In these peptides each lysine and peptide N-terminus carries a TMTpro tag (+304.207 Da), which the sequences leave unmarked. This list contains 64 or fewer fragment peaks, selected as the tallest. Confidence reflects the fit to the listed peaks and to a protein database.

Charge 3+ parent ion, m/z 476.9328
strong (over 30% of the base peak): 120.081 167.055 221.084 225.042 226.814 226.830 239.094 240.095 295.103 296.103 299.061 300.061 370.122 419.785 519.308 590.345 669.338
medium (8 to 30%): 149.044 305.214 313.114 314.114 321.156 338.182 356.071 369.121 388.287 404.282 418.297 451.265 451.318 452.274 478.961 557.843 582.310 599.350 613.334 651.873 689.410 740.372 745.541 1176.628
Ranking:
* VDAVASMIYR: secure, 99%
Mods: only the fixed ones
Formula: C57[13C]7H106N14[15N]2O18S
Calculated mass: 1427.7767 Da
Precursor error: -0.1 ppm
Backbone bonds with an ion: 8 of 9
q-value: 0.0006
Peak annotations: y2 +YR = 338.182, y3 +I = 451.265, y4 +M = 582.310, y5 +S = 669.338, y6 +A = 740.372, b1 +V = 404.282, b2 +D = 519.308, b3 +A = 590.345, b4 +V = 689.410, y2-NH3 = 321.156, intact tag = 305.214

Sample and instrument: Digested with trypsin. MS instrument: Orbitrap Fusion Lumos.